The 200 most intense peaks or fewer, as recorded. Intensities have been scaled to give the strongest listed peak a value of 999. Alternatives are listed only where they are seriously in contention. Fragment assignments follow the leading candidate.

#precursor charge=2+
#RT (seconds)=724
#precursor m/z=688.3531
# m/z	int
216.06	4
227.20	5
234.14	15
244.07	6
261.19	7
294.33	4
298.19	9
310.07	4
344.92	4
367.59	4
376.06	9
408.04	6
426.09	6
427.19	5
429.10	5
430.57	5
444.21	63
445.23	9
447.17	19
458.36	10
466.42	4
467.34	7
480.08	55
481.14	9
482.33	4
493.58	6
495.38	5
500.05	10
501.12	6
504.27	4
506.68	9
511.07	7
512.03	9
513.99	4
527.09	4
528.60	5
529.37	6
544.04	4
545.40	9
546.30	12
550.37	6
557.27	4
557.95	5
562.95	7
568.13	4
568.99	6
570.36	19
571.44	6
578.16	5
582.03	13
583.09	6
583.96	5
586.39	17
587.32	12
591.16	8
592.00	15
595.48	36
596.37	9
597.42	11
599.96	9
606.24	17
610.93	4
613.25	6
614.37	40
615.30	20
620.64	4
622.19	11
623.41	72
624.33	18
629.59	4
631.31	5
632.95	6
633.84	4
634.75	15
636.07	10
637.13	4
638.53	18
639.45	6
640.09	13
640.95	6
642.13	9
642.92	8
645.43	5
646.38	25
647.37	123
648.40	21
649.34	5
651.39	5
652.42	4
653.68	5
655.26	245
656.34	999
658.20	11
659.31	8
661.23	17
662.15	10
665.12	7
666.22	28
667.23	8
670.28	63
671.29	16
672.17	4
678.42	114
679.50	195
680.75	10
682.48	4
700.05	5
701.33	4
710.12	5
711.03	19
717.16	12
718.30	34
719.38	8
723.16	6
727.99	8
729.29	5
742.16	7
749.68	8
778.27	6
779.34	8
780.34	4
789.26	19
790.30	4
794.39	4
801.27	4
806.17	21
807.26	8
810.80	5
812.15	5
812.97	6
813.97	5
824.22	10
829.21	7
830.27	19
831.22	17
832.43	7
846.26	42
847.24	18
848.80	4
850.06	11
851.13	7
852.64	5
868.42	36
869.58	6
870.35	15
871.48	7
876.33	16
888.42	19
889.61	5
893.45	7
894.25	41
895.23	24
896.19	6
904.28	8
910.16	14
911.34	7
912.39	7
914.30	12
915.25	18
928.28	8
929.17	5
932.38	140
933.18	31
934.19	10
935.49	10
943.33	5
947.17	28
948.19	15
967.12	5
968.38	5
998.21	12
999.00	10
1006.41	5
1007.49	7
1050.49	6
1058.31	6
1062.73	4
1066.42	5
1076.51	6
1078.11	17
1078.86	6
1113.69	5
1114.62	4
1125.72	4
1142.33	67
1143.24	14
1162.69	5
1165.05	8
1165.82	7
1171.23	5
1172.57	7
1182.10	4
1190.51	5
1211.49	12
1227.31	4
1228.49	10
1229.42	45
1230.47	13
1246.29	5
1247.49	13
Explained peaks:
444.21: y4
445.23: y4 M+1
679.50: prec-H2O^2
806.17: y7
807.26: y7 M+1
932.38: b8
933.18: b8 M+1
1142.33: b10
1143.24: b10 M+1
1229.42: b11
1230.47: b11 M+1
Potential peptides:
1. NVRAEM(+15.99)NTPLSK (99%)
Modified residues: oxidation on M6; Calculated monoisotopic mass: 1374.6925 Da; Precursor error: -0.7 ppm; Intensity explained: 15%; Backbone bonds with an ion: 4 of 11; Source protein: Valine--tRNA ligase (valS, A0A2T5IR62); Position in protein: 738-749; Organism: Trichococcus patagoniensis; Order not shown by the fragments: N1-E5, M6-T8, P9-L10

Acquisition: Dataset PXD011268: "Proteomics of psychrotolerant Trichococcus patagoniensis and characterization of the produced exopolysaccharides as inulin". Derived from Trichococcus patagoniensis. Sample details: strain: DSM 18806T; material: cells; treatment: growth at 30 °C; extract: French press lysate, in-gel tryptic digest; fraction: gel slice a. Enzyme used for proteolysis: trypsin. For these measurements the instrument was LTQ Orbitrap and fragmentation was done by CID. Fragment m/z values are accurate only to about 0.5.